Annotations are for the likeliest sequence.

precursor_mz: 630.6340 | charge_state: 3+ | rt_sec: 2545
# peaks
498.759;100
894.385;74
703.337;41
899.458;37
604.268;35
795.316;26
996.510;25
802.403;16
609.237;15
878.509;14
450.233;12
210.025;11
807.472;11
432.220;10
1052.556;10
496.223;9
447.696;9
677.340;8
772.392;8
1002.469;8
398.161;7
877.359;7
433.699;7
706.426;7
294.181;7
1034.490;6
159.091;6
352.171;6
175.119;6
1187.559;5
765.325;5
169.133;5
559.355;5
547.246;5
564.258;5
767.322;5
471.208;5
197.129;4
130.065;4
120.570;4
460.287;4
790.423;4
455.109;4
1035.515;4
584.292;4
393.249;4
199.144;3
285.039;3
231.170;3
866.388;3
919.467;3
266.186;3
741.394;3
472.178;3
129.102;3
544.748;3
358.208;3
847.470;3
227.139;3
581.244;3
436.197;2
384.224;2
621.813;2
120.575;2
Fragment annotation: 175.119 is y1, 432.220 is y3, 547.246 is y4, 604.268 is y5, 703.337 is y6, 352.171 is y6^2, 802.403 is y7, 899.458 is y8, 450.233 is y8^2, 996.510 is y9, 498.759 is y9^2, 472.178 is b4, 609.237 is b5, 795.316 is b6, 398.161 is b6^2, 894.385 is b7, 447.696 is b7^2, 496.223 is b8^2, 544.748 is b9^2, 1187.559 is b10, 877.359 is b7-17, 581.244 is a5, 767.322 is a6, 866.388 is a7, 169.133 is int. VP-28, 197.129 is int. VP, 199.144 is int. VV, 294.181 is int. VPP, 393.249 is int. VPPV, 159.091 is imm W
Candidate: [Carbamidomethyl]-NDNAHWVPPVVGDQER, probability 0.50 or ND[Carbamidomethyl]NAHWVPPVVGDQER, probability 0.15 or something else, probability 0.35
Same sequence; the site is what is uncertain.

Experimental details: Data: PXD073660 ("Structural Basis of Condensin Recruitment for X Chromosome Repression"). Sample species: Caenorhabditis elegans. The study asks how the C. elegans dosage compensation condensin IDC is recruited to the X chromosomes and identifies SDC-3 as an adaptor binding the DPY-27 elbow. Purified recombinant condensin IDC subcomplexes and SDC-3 fragments were cross-linked with BS3 and analysed by cross-linking mass spectrometry to support cryo-EM structural modelling. Sample conditions: treatment: BS3 cross-linking; dose: 0.5 mM BS3; extract: in-gel trypsin digest of cross-linked bands. The digesting enzyme was trypsin. Data were collected on Orbitrap Ascend.